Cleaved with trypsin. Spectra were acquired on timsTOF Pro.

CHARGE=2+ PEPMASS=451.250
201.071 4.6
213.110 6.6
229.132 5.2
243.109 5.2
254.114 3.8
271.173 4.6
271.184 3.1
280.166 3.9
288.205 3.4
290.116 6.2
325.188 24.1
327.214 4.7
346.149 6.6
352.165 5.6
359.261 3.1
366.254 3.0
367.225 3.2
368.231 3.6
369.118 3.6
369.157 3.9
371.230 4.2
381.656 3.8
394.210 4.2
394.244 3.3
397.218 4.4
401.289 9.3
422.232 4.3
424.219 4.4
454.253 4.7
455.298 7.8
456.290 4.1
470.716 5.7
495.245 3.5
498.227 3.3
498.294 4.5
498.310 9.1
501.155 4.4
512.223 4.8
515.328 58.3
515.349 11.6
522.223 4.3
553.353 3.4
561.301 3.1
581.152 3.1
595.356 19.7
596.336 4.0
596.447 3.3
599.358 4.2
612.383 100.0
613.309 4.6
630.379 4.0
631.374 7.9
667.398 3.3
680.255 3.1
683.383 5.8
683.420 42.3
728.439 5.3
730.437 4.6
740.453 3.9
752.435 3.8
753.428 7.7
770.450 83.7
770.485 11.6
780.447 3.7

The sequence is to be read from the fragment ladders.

The precursor sits at m/z 451.250 with charge 2+, so the neutral mass is 900.485 Da.

The y ladder begins at 19.018 (water plus a proton) and is read from the C-terminus:
y2 288.205: +269.187 = a gap (could be L/I + R, in either order)
y3 401.289: +113.084 = L/I
y4 515.328: +114.039 = N
y5 612.383: +97.055 = P
y6 683.420: +71.037 = A
y7 770.450: +87.030 = S
Between the last y ion and the whole peptide (MH+): 131.04 = M

Putting the steps together: MSAPNL[gap 269.187]. This is not a full sequence. Each L may be isoleucine.

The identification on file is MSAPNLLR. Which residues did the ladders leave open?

LR accounts for the 269.187 gap (calc. 269.185).
The peptide's calculated mass is 900.485 Da.

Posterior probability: 99%
Ions assigned: 201.07 -> b2-H2O | 271.17 -> y2-NH3 | 288.21 -> y2 | 290.12 -> b3 | 325.19 -> int. PNL | 369.16 -> b4-H2O | 401.29 -> y3 | 498.31 -> y4-NH3 | 515.33 -> y4 | 595.36 -> y5-NH3 | 612.38 -> y5 | 683.42 -> y6 | 752.44 -> y7-H2O | 753.43 -> y7-NH3 | 770.45 -> y7